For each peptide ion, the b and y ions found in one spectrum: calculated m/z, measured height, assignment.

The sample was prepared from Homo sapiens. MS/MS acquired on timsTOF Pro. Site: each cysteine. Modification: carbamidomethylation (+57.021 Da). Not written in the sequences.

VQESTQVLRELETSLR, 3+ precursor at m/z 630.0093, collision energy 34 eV
476.2827 / 440 <y4>
558.8222 / 547 <y9²⁺>
605.3253 / 693 <y5>
608.3564 / 553 <y10²⁺>
672.3857 / 1000 <y11²⁺>
718.4094 / 560 <y6>
722.9095 / 760 <y12²⁺>
766.4255 / 740 <y13²⁺>
830.9468 / 854 <y14²⁺>
847.4520 / 400 <y7>
894.9761 / 720 <y15²⁺>
1170.6113 / 227 <b10>

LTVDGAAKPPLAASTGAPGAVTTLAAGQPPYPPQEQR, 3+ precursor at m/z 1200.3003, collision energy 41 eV
556.2802 / 851 <y9²⁺>
557.2930 / 470 <b6>
684.3387 / 515 <y12²⁺>
719.8573 / 694 <y13²⁺>
754.3842 / 642 <y6>
756.4250 / 1000 <b8>
1063.6146 / 321 <b11>
1111.5531 / 403 <y9>
1244.6740 / 485 <b28²⁺>
1293.2003 / 537 <b29²⁺>
1423.2583 / 149 <b31²⁺>

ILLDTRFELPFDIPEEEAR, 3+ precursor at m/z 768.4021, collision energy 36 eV
246.1561 / 539 <y2>
356.7213 / 1000 <b6²⁺>
365.6719 / 820 <y6²⁺>
422.2140 / 555 <y7²⁺>
455.2864 / 555 <b4>
494.7767 / 758 <b8²⁺>
504.2412 / 492 <y4>
601.7880 / 617 <y10²⁺>
633.2839 / 484 <y5>
712.4352 / 86 <b6>
730.3366 / 773 <y6>
730.8928 / 500 <b12²⁺>
843.4207 / 805 <y7>
859.5036 / 656 <b7>
924.9600 / 586 <y15²⁺>
958.4476 / 70 <y8>
982.4734 / 617 <y16²⁺>
988.5462 / 578 <b8>
1039.0155 / 648 <y17²⁺>
1095.5575 / 570 <y18²⁺>
1101.6302 / 336 <b9>
1105.5160 / 70 <y9>
1573.8624 / 86 <b13>

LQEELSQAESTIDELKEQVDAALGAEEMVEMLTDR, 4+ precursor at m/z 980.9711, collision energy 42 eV
371.1925 / 530 <b3>
391.1936 / 692 <y3>
500.2351 / 684 <b4>
504.2776 / 837 <y4>
635.3181 / 649 <y5>
690.8103 / 727 <y12²⁺>
764.3607 / 795 <y6>
863.4291 / 479 <y7>
907.9545 / 1000 <b16²⁺>
972.4758 / 222 <b17²⁺>
994.4696 / 410 <y8>
1123.5122 / 333 <y9>
1216.5692 / 461 <b11>
1252.5548 / 103 <y10>
1271.1320 / 590 <b23²⁺>